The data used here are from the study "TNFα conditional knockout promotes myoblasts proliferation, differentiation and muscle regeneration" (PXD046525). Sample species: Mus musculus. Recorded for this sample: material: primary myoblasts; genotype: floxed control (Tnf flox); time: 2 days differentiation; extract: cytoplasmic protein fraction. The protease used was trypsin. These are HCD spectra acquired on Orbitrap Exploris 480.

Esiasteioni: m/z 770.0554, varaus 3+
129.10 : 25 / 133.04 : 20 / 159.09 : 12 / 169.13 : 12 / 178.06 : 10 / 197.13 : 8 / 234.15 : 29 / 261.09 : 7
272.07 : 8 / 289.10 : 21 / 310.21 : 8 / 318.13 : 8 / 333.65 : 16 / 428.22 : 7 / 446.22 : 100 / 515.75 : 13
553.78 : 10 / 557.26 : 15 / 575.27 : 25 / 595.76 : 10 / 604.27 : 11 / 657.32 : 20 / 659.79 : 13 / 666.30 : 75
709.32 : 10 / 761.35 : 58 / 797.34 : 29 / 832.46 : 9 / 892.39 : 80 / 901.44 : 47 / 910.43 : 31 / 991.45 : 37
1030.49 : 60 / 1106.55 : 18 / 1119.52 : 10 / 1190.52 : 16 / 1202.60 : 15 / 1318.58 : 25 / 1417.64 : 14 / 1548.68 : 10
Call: LKPSTAYAPEGSPVLMPAYC[+57.0215]R [probable]
Precursor mass error: +2.3 ppm
Explained intensity: 25%
Backbone bonds with an ion: 5 of 20
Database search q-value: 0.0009
Source protein: Oxaloacetate tautomerase FAHD1, mitochondrial (Fahd1, Q8R0F8)
Organism: Mus musculus
Peptide ends: one end was not made by the enzyme
Fragment ions:
- 133.04: imm. C(cam)
- 310.21: internal-PVL
- 318.13: y(2)-17
- 333.65: y(5)^2+
- 553.78: y(9)^2+
- 666.30: y(5)
- 797.34: y(6)
- 832.46: b(8)
- 910.43: y(7)
- 1106.55: y(9)
- 1202.60: b(12)